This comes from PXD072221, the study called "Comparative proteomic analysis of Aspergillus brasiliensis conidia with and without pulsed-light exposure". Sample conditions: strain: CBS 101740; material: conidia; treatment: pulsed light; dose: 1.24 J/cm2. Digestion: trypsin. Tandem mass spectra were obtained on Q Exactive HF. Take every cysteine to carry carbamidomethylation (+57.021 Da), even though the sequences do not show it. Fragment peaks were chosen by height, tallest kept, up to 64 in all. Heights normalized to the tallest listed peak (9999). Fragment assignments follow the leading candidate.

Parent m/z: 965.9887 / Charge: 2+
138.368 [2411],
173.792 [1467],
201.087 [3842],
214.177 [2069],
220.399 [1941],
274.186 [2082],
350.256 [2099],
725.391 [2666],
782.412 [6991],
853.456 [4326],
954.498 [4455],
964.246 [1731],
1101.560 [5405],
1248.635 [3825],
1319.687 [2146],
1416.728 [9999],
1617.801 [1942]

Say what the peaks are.
201.087 b2
274.186 y2
725.391 y7
782.412 y8
853.456 y9
954.498 y10
1101.560 y11
1248.635 y12
1319.687 y13
1416.728 y14
1617.801 y16

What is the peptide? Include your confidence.
EAISNPAFFTAGPGPAEVR 99%

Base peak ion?
You are looking at y14 at m/z 1416.728, which corresponds to the last 14 residues (PAFFTAGPGPAEVR), charge 1+.

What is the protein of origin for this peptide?
EDC4-like protein pdc1 beta-propeller domain-containing protein (ASPBRDRAFT_42762, A0A1L9UMN5), residues 751 to 769.

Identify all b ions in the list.
b2.

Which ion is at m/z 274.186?
That's y2 at m/z 274.186, in other words the last 2 residues (VR), charge 1+.